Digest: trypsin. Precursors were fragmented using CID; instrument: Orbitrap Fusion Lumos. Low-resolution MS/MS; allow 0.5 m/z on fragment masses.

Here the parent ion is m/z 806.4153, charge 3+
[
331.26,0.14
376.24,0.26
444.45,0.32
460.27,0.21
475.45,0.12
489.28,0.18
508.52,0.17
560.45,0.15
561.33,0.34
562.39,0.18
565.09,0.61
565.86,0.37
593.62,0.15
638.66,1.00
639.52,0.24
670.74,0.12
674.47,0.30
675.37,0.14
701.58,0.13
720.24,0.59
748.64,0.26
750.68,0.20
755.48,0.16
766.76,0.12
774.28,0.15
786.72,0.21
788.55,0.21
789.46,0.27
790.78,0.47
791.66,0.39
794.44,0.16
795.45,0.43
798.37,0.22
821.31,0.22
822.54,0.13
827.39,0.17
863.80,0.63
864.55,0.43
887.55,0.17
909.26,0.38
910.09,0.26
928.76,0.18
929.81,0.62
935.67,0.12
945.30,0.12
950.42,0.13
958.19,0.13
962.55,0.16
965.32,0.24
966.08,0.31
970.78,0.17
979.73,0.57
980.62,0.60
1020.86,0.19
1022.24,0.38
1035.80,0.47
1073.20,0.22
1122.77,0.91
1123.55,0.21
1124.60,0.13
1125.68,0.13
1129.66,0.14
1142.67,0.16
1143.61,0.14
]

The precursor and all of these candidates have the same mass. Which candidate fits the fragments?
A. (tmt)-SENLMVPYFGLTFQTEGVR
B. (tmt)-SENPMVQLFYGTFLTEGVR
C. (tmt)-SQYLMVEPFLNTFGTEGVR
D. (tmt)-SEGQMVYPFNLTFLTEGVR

The answer is B, (tmt)-SENPMVQLFYGTFLTEGVR. Series b and y, matched ions: 5 for A, 12 for B, 4 for C and 7 for D.

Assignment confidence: 99%
Assignments: 331.26 [y(3)]; 460.27 [y(4)]; 560.45 [b(3)]; 561.33 [y(5)]; 638.66 [b(9)^2]; 674.47 [y(6)]; 675.37 [y(6) iso1]; 720.24 [b(10)^2]; 748.64 [b(11)^2]; 788.55 [b(5)]; 887.55 [b(6)]; 929.81 [y(16)^2]; 970.78 [b(15)-H2O^2]; 979.73 [b(15)^2 or y(9)]; 1142.67 [y(10)]; 1143.61 [y(10) iso1]